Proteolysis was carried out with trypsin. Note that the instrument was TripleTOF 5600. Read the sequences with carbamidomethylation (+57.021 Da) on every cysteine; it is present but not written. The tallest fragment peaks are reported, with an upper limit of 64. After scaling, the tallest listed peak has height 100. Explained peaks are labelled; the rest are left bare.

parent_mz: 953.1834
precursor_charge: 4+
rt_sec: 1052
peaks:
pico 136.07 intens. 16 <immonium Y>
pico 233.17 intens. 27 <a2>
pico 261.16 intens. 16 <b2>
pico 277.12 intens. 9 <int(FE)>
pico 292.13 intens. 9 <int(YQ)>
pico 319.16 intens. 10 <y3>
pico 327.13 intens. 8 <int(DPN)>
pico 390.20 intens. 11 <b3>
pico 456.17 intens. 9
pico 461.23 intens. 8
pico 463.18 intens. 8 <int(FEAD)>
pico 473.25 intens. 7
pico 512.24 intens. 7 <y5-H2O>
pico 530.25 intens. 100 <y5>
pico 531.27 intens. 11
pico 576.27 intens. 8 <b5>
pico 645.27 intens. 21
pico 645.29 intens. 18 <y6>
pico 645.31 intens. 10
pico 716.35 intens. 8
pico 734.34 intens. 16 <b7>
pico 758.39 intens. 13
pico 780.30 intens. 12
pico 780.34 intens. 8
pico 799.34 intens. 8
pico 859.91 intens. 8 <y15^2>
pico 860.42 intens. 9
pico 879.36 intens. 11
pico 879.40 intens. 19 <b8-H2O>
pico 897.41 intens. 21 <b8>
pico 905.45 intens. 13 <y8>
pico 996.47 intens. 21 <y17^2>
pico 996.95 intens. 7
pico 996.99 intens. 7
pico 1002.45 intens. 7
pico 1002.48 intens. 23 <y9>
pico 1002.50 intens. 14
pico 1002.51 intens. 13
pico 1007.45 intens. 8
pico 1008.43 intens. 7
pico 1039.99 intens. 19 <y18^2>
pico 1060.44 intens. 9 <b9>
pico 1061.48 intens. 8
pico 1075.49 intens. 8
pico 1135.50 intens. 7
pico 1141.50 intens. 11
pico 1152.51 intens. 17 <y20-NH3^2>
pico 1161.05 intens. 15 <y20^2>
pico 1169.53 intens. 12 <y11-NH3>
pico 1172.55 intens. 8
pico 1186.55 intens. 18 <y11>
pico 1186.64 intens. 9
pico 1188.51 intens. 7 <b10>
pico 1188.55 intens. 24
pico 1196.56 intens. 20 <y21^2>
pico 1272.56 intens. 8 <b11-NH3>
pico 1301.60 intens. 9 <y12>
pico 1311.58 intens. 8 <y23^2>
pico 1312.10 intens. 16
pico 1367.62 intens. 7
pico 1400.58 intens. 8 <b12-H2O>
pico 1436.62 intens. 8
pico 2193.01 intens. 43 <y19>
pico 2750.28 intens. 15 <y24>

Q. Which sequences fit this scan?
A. LFEADGTYYQTEAQNSSWNFRDPSPFIDPNDGK, confident

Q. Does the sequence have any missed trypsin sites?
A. Cleavage did not occur after R21; the total is 1.

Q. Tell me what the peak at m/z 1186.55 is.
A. For m/z 1186.55, the assignment is y11: the last 11 residues (PSPFIDPNDGK), charge 1+.

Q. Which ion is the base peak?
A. The ion at m/z 530.25 is y5, corresponding to the last 5 residues (PNDGK), charge 1+.

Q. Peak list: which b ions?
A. b2, b3, b5, b7, b8, b9 and b10.